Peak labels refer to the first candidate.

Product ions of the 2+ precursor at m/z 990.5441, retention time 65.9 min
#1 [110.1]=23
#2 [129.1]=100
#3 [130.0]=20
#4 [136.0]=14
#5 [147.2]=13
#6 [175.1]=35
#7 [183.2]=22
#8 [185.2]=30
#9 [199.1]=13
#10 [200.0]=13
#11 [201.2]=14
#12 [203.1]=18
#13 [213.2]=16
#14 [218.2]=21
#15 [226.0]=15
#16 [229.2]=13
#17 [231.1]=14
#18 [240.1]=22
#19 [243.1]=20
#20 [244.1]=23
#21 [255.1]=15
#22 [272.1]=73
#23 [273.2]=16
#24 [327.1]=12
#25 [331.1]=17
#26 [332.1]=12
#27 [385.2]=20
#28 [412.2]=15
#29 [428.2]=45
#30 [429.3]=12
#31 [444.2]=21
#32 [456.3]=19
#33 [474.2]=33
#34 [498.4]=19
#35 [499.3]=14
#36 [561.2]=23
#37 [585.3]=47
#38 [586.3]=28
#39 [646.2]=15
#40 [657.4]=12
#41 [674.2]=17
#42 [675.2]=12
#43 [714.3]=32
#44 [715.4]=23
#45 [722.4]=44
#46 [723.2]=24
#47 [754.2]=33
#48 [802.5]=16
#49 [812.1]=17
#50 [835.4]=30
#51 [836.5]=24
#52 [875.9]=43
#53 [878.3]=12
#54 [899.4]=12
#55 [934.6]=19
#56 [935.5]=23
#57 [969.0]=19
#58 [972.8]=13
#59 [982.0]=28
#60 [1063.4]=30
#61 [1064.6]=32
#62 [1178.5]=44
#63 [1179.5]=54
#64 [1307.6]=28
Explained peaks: y1 +R = 175.1; y2 +P = 272.1; y3 +L = 385.2; y4 +L = 498.4; y5 +S = 585.3; y6 +H = 722.4; y7 +L = 835.4; y8 +V = 934.6; y9 +E = 1063.4; y10 +D = 1178.5; y13++ +SLK = 754.2; y15++ +KD = 875.9; b2 +TE = 231.1; b4 +KD = 474.2; b5 +S = 561.2; b6 +L = 674.2; b7 +K = 802.5; y2-NH3 = 255.1; b6-NH3 = 657.4; b8-H2O = 899.4; a2 = 203.1; a3 = 331.1; a6 = 646.2; imm. H = 110.1; y6 M+1 = 723.2
Proposed peptide: TEKDSLKDEVLHSLLPR - confident, 99%
PTMs: none
Calculated mass: 1979.0688 Da
Precursor mass error: +2.5 ppm
Matched intensity: 43%
Cleavages seen: 14 of 16
Neutral mass: 1979.074 Da
Order taken from the database: T1-E2, K3-D4

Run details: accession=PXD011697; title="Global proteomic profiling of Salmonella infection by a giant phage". Species of origin: Salmonella phage SPN3US. The sample: material: cells; medium: M9CA medium with glucose. Cleavage enzyme: trypsin. Mass spectrometer used: Orbitrap Fusion Lumos. Expect fragment mass errors of up to 0.5 m/z.